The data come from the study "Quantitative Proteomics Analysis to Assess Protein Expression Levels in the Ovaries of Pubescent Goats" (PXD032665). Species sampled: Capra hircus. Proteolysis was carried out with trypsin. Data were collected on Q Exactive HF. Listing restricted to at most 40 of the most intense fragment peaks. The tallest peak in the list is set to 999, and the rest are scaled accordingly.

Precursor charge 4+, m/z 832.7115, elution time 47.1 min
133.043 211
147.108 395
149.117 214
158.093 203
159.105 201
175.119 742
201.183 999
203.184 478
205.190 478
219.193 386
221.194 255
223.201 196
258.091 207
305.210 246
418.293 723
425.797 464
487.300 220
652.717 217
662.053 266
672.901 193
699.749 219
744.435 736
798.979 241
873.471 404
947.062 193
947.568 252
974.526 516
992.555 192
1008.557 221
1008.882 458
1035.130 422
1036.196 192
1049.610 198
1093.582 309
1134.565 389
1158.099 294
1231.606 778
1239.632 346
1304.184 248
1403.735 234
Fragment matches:
y_1: 175.119
y_4: 487.300
y_7: 744.435
y_8: 873.471
y_9: 974.526
y_10: 1134.565
y_11: 1231.606
y_19 2+: 1093.582
y_20 2+: 1158.099
y_21 2+: 1239.632
b_1: 418.293
b_2 2+: 425.797
b_6 2+: 672.901
b_11 3+: 662.053
b_12 3+: 699.749
y_1-NH3: 158.093
b_8-NH3 2+: 798.979
internal PC(+57.02): 258.091
imm. C(cam): 133.043
tag ion: 305.210
Candidate: (+304.21)-LK(+304.21)YETTIRPIC(+57.02)LPC(+57.02)TEGSIQALR
Confidence: 99%
Other possibilities: none
Chemical formula: C132[13C]14H247N39[15N]2O42S2
Calculated mass: 3326.8304 Da
Matched intensity: 55%
Bond coverage: 13 of 22
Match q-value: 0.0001
Precursor neutral mass: 3326.817 Da
Stretches of unproven order: I7-C11, G17-I19, Q20-L22